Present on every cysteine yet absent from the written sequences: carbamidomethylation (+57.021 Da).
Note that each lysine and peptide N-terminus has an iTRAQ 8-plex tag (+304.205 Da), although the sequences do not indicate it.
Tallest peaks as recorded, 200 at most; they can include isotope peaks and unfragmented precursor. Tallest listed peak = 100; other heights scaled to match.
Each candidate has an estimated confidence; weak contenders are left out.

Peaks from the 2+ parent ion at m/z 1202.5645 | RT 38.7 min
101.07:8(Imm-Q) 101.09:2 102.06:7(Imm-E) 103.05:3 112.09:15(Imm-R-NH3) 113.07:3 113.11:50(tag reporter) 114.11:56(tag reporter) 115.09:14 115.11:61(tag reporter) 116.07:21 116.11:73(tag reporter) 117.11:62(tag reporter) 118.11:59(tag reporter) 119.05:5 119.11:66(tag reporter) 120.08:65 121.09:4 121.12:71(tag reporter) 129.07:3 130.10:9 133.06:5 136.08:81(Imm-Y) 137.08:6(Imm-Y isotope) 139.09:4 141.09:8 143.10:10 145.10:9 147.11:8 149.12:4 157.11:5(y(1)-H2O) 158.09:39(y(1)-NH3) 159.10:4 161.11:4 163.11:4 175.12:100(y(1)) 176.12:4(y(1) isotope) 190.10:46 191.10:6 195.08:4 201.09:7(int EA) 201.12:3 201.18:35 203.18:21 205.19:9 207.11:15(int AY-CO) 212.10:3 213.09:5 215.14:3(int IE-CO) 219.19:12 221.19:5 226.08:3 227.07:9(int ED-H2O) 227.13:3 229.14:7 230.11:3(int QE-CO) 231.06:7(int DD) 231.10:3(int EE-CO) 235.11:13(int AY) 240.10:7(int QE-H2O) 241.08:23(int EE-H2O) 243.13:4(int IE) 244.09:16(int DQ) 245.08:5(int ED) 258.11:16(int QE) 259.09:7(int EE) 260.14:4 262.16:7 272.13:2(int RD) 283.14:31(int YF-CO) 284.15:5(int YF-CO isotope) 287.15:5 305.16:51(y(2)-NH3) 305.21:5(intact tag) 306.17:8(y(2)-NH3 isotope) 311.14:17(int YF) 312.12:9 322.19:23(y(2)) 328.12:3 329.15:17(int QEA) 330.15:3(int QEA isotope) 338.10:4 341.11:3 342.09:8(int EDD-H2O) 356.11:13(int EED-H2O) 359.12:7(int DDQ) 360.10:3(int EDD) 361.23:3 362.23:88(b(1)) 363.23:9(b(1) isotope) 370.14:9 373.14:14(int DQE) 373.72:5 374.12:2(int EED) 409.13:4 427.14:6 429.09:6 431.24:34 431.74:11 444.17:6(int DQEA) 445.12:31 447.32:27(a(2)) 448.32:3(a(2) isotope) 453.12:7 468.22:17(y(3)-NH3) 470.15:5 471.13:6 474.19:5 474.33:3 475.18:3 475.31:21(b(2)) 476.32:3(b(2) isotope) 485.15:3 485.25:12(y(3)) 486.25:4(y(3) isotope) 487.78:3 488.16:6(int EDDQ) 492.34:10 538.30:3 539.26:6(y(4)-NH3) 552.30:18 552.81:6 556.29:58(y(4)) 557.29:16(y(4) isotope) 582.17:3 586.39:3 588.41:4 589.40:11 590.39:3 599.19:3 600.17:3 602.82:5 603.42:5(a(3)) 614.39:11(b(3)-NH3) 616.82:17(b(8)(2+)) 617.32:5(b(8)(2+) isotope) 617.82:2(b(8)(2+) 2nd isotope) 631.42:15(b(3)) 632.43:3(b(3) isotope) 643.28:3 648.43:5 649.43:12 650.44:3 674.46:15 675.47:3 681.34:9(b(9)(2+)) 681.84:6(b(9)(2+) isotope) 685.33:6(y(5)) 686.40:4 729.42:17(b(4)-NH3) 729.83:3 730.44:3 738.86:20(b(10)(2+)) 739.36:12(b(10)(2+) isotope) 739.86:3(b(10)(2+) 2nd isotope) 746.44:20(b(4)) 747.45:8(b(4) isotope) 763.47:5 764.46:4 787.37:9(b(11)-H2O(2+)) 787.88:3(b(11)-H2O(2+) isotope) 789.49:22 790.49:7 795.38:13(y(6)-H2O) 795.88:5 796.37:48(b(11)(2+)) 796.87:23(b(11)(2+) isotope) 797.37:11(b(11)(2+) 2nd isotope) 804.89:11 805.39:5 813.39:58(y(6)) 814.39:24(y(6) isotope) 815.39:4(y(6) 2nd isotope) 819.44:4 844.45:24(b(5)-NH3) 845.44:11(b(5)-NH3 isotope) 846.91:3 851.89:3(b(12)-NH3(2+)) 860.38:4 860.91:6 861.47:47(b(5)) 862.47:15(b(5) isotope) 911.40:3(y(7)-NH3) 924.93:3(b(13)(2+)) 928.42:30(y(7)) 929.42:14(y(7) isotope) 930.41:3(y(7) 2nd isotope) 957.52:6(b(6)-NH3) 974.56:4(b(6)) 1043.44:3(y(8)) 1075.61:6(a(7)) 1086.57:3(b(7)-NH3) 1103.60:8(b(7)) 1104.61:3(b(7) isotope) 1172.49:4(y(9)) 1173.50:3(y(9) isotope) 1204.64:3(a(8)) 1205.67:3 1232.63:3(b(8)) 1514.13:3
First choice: GIRDDIEEEDDQEAYFR
Confidence: 0.99
Precursor error: +0.5 ppm; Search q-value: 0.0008; Order not shown by the fragments: none

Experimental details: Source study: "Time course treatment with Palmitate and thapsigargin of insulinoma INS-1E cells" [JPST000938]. This one is from Rattus rattus. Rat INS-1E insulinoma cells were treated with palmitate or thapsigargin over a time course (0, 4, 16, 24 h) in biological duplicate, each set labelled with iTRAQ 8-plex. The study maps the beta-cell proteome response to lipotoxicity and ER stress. Conditions of this sample: material: INS-1E insulinoma cells; strain: INS-1E. The enzyme used for digestion was trypsin. Instrument used: LTQ Orbitrap Velos. Fragmentation used: HCD.